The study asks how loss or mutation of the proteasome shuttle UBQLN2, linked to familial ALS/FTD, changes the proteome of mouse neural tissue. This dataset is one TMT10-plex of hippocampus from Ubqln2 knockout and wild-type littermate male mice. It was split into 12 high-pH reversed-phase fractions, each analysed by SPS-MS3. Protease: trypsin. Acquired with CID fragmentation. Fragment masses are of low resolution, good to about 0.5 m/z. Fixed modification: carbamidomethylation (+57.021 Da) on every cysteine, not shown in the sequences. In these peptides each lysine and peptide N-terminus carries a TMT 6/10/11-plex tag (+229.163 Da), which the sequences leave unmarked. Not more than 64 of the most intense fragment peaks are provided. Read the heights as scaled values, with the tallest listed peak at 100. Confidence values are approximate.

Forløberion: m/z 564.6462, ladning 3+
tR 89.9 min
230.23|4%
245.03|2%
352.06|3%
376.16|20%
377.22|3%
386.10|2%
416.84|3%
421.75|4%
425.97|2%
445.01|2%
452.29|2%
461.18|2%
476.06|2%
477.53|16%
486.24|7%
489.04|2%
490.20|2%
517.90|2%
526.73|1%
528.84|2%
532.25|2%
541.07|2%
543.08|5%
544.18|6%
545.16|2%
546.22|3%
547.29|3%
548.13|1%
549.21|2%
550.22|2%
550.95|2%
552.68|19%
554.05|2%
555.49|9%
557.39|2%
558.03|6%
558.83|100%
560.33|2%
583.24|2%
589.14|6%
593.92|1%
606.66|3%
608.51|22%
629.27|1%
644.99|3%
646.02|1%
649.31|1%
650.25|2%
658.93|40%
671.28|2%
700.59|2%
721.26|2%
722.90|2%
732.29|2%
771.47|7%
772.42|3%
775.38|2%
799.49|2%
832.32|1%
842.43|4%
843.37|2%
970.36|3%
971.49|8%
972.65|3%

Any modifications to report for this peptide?
No, nothing to report.

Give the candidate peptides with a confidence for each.
WEIIAEDETK
Est. probability: 99%

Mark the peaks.
376.16  y1
377.22  y1 13C
421.75  b5^2+
477.53  b6-H2O^2+ or y2
486.24  b6^2+
558.83  prec-H2O^3+
608.51  b8^2+
658.93  b9^2+
771.47  b4
772.42  b4 13C
842.43  b5
843.37  b5 13C
971.49  b6
972.65  b6 13C

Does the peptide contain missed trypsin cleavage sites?
The peptide contains none.

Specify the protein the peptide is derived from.
Transcription initiation factor TFIID subunit 7 (TAF7, Q15545, Homo sapiens), residues 181 to 190 (other genes whose proteins hold it: 1).

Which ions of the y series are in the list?
y1.

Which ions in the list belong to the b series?
b4, b5, b6, b8 and b9.